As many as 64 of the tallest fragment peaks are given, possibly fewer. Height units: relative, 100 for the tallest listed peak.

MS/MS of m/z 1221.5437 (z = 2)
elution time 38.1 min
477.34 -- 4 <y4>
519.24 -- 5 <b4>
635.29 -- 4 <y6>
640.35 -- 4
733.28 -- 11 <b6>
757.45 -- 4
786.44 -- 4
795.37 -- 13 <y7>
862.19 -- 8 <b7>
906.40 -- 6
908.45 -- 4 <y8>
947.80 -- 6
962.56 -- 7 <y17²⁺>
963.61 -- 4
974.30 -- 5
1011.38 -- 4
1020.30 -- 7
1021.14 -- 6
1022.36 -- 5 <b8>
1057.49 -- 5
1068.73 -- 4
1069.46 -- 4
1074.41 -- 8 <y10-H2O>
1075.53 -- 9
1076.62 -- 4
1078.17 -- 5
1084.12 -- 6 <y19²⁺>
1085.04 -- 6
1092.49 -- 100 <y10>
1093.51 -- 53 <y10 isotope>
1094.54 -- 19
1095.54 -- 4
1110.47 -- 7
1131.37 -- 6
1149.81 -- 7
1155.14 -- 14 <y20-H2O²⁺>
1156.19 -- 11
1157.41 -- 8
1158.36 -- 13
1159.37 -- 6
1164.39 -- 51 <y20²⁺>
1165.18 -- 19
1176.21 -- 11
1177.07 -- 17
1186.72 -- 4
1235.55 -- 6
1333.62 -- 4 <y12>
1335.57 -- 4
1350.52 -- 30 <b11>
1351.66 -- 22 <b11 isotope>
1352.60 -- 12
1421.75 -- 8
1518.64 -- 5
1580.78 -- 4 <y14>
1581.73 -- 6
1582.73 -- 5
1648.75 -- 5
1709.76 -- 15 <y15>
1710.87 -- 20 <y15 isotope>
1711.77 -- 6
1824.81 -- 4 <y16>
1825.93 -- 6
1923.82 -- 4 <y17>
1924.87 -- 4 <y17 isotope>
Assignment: DC(cam)KDVDEC(cam)SLKPSIC(cam)GTAVC(cam)K
Confidence: 99%
Modifications: carbamidomethylation on C2, carbamidomethylation on C8, carbamidomethylation on C15 and carbamidomethylation on C20
Molecular formula: C97H164N28O37S4
Precursor mass error: +1.4 ppm
Backbone bonds with an ion: 13 of 20
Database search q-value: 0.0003
Protein match: Vitamin K-dependent protein S (PROS1, P07225)
Position in protein: 198-218
Taxon: Homo sapiens
Observed mass: 2441.073 Da
Residues the ladder does not order: K3-D4, L10-K11, P12-S13, G16-T17, A18-K21

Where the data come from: Organism(s): Homo sapiens. Recorded for this sample: material: blood plasma, immunodepleted of 14 abundant proteins. The protein sample was treated with trypsin for digestion. MS2 spectra: CID, acquired on LTQ Orbitrap Elite. MS2 resolution: low (0.5 m/z tolerance).